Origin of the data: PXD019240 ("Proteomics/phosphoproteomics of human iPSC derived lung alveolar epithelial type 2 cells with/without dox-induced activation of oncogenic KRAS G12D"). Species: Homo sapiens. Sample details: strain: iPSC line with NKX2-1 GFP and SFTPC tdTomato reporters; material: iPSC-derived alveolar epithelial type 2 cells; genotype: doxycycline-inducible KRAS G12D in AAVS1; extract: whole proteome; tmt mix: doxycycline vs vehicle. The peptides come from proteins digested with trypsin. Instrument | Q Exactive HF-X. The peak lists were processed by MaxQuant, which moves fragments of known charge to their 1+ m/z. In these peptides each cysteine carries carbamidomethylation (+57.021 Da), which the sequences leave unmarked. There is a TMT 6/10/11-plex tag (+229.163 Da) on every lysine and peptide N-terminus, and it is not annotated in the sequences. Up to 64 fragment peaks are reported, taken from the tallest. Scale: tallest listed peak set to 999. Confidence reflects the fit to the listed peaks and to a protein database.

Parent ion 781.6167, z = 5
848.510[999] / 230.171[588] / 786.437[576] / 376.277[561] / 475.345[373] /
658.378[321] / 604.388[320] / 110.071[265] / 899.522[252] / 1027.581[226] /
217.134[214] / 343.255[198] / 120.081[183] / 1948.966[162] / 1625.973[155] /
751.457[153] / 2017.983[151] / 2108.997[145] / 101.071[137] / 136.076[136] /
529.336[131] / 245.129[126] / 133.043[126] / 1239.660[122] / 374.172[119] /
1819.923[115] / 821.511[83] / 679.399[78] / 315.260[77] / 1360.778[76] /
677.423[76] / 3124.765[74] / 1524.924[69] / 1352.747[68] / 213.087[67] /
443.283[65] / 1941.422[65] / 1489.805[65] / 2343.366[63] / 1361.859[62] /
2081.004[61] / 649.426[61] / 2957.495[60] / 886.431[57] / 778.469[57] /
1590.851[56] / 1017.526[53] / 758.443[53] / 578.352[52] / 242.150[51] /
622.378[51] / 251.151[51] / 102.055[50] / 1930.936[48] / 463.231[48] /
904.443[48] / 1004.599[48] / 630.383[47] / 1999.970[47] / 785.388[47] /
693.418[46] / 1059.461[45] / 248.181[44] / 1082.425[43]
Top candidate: IWEQIQPDLHTNDECVATYKGVPFEVK
Confidence in the match: 99%
PTMs: only the fixed ones | Formula: C169[13C]12H278N39[15N]3O51S | Error: -0.4 ppm | Share of listed intensity explained: 88% | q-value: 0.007 | Protein: Aminoacyl tRNA synthase complex-interacting multifunctional protein 1 (AIMP1, Q12904) | Protein positions: 270-296 | Measured neutral mass: 3903.047 Da | Order not fixed by the main ion series: P7-D8, N12-D13, V16-A17
Identified fragments: 101.071: Imm-Q; 102.055: Imm-E; 110.071: Imm-H; 120.081: Imm-F; 133.043: Imm-C(cam); 136.076: Imm-Y; 213.087: int(PD); 217.134: int(PF-CO); 230.171: intact tag; 242.150: int(QI); 245.129: int(PF); 251.151: int(LH); 315.260: a1; 343.255: b1; 374.172: int(PFE); 376.277: y1; 463.231: int(PDLH); 475.345: y2; 529.336: b2; 578.352: int(YKG); 604.388: y3; 622.378: int(TYK); 630.383: a3; 658.378: b3; 677.423: int(YKGV); 679.399: int(TYKG); 693.418: int(ATYK); 751.457: y4; 758.443: a4; 786.437: b4; 848.510: y5; 899.522: b5; 1004.599: y7; 1027.581: b6; 1239.660: b8; 1352.747: b9; 1361.859: y8; 1489.805: b10; 1524.924: y9; 1590.851: b11; 1625.973: y10; 1819.923: b13; 1948.966: b14; 2081.004: a15; 2108.997: b15; 2957.495: b21